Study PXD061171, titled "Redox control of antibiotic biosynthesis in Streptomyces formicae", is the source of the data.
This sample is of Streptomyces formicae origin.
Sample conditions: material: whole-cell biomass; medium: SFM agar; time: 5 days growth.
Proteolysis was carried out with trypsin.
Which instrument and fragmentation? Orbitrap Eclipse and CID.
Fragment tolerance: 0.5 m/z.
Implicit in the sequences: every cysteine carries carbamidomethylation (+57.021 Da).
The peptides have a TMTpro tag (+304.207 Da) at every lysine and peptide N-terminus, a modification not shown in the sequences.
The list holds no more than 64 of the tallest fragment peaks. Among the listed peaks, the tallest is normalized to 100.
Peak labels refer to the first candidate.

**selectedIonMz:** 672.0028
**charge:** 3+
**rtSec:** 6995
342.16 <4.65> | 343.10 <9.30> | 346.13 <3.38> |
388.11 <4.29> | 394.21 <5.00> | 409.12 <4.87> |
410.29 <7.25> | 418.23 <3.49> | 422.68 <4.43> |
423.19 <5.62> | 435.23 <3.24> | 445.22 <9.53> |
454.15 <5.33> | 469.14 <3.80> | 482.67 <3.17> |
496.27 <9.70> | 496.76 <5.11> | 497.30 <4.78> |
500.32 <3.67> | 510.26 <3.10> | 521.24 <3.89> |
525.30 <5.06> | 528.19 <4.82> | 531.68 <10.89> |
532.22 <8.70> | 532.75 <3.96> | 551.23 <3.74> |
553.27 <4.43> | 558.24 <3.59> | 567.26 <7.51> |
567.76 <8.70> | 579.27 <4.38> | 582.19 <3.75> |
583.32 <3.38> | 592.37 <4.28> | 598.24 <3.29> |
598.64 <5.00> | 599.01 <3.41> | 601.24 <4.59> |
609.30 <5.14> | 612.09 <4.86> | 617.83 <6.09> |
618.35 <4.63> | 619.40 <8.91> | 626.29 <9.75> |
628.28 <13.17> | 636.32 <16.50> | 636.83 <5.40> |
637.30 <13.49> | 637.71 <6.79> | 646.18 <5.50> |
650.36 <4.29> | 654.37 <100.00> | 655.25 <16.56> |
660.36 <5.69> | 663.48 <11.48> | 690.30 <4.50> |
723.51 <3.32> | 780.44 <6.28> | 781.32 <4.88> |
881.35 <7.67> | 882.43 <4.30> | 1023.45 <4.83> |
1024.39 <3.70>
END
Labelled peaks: y5 (579.27), y6 +G (636.32), y7 +S (723.51), y8 +G (780.44), y9 +T (881.35), y11 +AA (1023.45), b2 +SE (521.24), b3 +E (650.36), b6++ +HGF (496.27), b7++ +A (531.68), b8++ +A (567.76), y6-NH3 (619.40), y9 13C (882.43), y11 13C (1024.39)
Possible sequences:
  SEEHGFAATGSGSVFAR: almost certain, 99%
Calculated monoisotopic mass: 2012.9877 Da; Mass error: -0.5 ppm; Bonds covered: 9 of 16; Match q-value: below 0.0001; Taxon: Streptomyces formicae